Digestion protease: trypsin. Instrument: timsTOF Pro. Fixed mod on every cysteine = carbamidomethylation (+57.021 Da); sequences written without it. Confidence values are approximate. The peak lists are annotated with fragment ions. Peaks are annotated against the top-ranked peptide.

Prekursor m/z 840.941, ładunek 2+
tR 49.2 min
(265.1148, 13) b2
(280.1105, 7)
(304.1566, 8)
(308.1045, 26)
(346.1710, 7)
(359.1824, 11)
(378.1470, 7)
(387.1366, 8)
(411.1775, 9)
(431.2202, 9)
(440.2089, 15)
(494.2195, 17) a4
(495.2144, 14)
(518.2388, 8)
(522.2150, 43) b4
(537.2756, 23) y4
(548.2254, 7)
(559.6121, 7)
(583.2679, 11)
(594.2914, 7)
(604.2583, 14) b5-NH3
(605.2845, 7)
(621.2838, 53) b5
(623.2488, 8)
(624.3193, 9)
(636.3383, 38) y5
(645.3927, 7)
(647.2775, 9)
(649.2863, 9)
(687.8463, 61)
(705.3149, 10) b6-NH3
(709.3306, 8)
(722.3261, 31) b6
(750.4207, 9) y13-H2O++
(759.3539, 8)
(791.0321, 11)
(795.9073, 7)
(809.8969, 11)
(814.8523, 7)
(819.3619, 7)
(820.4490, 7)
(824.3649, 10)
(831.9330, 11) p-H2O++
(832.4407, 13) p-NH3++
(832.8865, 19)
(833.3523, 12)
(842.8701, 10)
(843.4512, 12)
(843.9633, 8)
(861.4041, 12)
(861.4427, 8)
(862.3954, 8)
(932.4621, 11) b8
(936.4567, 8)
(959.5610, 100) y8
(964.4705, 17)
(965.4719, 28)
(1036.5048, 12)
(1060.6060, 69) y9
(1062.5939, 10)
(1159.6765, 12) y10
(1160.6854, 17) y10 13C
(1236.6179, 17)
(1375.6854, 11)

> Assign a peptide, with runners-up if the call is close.
1. YTEQVTPLLVYAQR - high, 99%

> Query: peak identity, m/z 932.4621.
The ion b8 accounts for m/z 932.4621: the first 8 residues (YTEQVTPL), charge 1+.